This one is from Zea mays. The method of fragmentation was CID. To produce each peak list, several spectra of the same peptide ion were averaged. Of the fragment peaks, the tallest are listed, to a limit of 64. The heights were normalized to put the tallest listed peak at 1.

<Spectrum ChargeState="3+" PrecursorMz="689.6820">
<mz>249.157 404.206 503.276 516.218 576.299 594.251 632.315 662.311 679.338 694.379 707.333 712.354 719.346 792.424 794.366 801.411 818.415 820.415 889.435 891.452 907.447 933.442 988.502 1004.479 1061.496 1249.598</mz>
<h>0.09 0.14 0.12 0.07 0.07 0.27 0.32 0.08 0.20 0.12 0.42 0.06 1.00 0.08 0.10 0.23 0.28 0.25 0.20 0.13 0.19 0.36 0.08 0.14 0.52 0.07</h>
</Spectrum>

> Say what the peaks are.
a2 at 249.157; y4 at 404.206; y5 at 503.276; b5 at 594.251; y6 at 632.315; a6 at 679.338; b6 at 707.333; y7 at 719.346; a7 at 792.424; y8 at 818.415; b7 at 820.415; b8-H2O at 889.435; b8 at 907.447; y9 at 933.442; b9-H2O at 988.502; y10 at 1004.479; y11 at 1061.496; b12 at 1249.598

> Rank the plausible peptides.
YLMGEILSVGADVSEVEAGK (prob. 99%)

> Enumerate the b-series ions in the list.
b5, b6, b7, b8 and b12.